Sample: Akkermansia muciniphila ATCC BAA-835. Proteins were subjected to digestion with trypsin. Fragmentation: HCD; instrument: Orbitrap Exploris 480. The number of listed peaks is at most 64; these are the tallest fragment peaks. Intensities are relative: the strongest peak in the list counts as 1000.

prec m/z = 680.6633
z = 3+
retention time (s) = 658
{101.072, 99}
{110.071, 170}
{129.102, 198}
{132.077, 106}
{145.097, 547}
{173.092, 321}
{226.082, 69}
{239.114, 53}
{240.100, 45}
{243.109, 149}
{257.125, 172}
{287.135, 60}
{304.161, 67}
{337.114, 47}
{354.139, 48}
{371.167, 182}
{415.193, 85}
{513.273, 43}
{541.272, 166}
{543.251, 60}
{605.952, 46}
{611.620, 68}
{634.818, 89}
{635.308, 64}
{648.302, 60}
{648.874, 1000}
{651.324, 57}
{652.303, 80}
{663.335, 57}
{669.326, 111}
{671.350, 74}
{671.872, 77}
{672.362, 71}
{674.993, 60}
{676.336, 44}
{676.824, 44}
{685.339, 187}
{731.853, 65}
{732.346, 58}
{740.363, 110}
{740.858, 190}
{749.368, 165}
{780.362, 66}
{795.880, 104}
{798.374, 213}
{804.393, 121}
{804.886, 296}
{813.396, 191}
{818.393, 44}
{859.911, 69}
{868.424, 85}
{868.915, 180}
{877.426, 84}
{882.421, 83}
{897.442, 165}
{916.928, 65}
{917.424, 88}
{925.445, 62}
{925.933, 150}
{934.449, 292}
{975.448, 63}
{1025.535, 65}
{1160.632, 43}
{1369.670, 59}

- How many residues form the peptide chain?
  It has 18 residues.

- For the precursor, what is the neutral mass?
  M = (m/z − 1.00728) × 3 = 2038.968 Da.

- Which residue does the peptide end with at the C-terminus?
  Threonine, T.

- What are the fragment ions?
  imm. H 110.071
a2 145.097
b2 173.092
y2-18 239.114
NQ internal 243.109
y2 257.125
b3 287.135
y3-17 354.139
y3 371.167
b4 415.193
y9^2 513.273
y5 541.272
b5 543.251
y11^2 634.818
y6-18 651.324
y6-17 652.303
y6 669.326
prec-17^3 674.993
y12-18^2 676.336
y12-17^2 676.824
y12^2 685.339
y13-18^2 740.363
y13-17^2 740.858
y13^2 749.368
y7-18 780.362
y7 798.374
y14-18^2 804.393
y14-17^2 804.886
y14^2 813.396
y15-18^2 868.424
y15-17^2 868.915
y15^2 877.426
y8 897.442
y16-18^2 925.445
y16-17^2 925.933
y16^2 934.449
y9 1025.535
y12 1369.670

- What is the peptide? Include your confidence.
  TANQQQTNEKVEQGINHT (99%)

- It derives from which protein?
  Uncharacterized protein (Amuc_1363, B2UKR4), residues 181 to 198.